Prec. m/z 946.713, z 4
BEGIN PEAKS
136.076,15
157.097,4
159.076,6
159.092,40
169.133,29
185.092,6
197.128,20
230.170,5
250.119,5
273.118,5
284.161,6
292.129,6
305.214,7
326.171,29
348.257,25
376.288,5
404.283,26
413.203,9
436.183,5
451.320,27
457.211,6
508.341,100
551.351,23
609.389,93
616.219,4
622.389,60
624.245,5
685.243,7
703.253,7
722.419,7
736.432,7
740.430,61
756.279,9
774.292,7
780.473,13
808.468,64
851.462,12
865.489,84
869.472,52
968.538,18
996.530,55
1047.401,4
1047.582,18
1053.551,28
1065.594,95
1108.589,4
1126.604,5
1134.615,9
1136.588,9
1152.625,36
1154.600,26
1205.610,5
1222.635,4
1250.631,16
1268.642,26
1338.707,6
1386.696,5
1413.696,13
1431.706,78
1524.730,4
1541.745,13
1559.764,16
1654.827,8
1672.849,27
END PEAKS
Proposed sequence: [TMTpro]-VFAWGMGTNYQLGTGQEDDAWSPVEMTGK[TMTpro]
Probability: 99%
Formula: C156[13C]14H253N37[15N]4O52S2
Explained intensity: 92%
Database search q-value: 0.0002
Source protein: Regulator of chromosome condensation 1 (Rcc1, A0A8I6AEW5)
Neutral mass: 3782.823 Da
Order taken from the database: G13-A20
Fragment annotation: immonium Y 136.076, int. SP-CO 157.097, int. GT 159.076, immonium W 159.092, int. PV-CO 169.133, int. SP 185.092, int. PV 197.128, int. GTN 273.118, int. SPV 284.161, int. YQ 292.129, whole tag 305.214, int. PVE 326.171, a1 376.288, b1 404.283, int. SPVE 413.203, int. GTNY 436.183, y1 451.320, int. PVEM 457.211, y2 508.341, b2 551.351, y3 609.389, b3 622.389, y4-H2O 722.419, y4 740.430, a4 780.473, b4 808.468, y5-H2O 851.462, b5 865.489, y5 869.472, y6 968.538, b6 996.530, y7-H2O 1047.582, b7 1053.551, y7 1065.594, a8 1126.604, y8-H2O 1134.615, b8-H2O 1136.588, y8 1152.625, b8 1154.600, b9-H2O 1250.631, b9 1268.642, y9 1338.707, b10-H2O 1413.696, b10 1431.706, b11-H2O 1541.745, b11 1559.764, b12-H2O 1654.827, b12 1672.849

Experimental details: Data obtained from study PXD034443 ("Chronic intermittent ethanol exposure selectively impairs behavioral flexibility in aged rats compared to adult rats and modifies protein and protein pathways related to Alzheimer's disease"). The sample material stems from Rattus norvegicus. Sample conditions: material: hippocampus; time: aged (70 weeks old at start); tmt mix: ethanol gavage and water gavage rats; fraction: 9. The protein sample was treated with trypsin for digestion. Acquisition was done on Q Exactive HF.